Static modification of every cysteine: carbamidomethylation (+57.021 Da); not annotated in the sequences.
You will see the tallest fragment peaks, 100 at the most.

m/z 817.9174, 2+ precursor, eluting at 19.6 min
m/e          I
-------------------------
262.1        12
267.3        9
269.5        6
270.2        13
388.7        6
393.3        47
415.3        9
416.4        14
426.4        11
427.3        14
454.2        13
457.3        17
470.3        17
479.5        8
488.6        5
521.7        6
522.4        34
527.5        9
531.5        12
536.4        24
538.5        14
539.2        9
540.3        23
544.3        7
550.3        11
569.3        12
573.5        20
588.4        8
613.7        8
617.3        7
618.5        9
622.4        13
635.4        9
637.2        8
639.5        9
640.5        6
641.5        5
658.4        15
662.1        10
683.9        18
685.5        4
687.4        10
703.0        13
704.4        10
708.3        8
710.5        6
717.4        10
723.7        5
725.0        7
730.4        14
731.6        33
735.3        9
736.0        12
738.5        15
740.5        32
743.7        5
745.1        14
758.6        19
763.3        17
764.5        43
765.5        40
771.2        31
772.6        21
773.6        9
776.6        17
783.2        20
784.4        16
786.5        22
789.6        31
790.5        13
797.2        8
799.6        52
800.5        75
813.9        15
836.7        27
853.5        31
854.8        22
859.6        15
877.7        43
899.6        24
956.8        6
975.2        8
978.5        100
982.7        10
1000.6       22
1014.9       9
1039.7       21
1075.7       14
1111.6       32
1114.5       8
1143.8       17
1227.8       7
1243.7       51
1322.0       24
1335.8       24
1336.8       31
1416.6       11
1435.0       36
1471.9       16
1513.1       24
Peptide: VTVDELTLELEDMK
P(correct): 99%
Chemical formula: C70H119N15O27S
Explained intensity: 27%
Bonds covered: 10 of 13
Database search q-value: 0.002
Order not fixed by the main ion series: V1-T2, D12-K14
Explained peaks:
393.3: y3
522.4: y4
635.4: y5
764.5: y6
877.7: y7
978.5: y8
1335.8: y11
1435.0: y12
415.3: b4
544.3: b5
758.6: b7
1000.6: b9
617.3: y5-18
618.5: y5-17
639.5: b6-18
740.5: b7-18
853.5: b8-18
982.7: b9-18

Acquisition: Source species: Bombyx mori. Experimental condition: strain: BmN4; material: cell lysate; extract: anti-Ago3 immunoprecipitate. The enzyme used for digestion was trypsin. MS/MS on LTQ Orbitrap Velos, fragmentation by CID. Fragment m/z values are accurate only to about 0.5.